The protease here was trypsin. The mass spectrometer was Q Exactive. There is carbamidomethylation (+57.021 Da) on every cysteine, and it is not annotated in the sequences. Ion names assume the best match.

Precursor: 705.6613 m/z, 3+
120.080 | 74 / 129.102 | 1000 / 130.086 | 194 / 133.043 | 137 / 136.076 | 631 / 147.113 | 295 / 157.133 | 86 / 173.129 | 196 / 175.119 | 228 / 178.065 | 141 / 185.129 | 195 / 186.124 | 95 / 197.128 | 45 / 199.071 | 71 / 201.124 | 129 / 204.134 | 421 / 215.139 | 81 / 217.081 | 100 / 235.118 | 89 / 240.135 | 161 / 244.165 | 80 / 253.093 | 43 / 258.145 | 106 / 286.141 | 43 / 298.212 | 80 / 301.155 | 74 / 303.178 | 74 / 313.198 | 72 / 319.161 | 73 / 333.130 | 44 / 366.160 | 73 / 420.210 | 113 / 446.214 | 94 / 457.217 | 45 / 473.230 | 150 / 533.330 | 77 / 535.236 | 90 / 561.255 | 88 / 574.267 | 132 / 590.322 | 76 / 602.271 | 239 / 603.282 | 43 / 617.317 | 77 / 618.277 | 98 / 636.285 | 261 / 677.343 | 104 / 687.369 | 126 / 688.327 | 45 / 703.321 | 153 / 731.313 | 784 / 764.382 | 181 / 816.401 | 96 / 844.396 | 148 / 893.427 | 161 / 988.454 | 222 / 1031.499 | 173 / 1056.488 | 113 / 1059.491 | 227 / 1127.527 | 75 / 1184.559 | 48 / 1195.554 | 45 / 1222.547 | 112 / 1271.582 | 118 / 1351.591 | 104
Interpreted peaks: 147.113 y1 | 204.134 y2 | 319.161 y3 | 420.210 y4 | 535.236 y5 | 636.285 y6 | 764.382 y7 | 893.427 y8 | 1056.488 y9 | 1127.527 y10 | 1271.582 y12 | 313.198 b3 | 473.230 b4 | 602.271 b5 | 731.313 b6 | 366.160 b6²⁺ | 844.396 b7 | 988.454 b9 | 1059.491 b10 | 1222.547 b11 | 1351.591 b12 | 129.102 y1-H2O | 130.086 y1-NH3 | 186.124 y2-H2O | 301.155 y3-H2O | 618.277 y6-H2O | 457.217 b8-H2O²⁺ | 703.321 a6 | 816.401 a7 | 1031.499 a10 | 173.129 int IS-CO | 199.071 int TD-H2O | 201.124 int IS | 217.081 int TD | 240.135 int EK-H2O | 258.145 int EK | 133.043 C(cam) immonium | 136.076 Y immonium
Ranking:
* RGVCEEISGAYEKTDTDGK (99%)
Modifications: only the fixed ones | Elemental formula: C86H139N25O35S | Calculated monoisotopic mass: 2113.9586 Da | Precursor mass error: +1.6 ppm | Intensity explained: 77% | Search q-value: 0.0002 | Order not shown by the fragments: R1-V3, S8-G9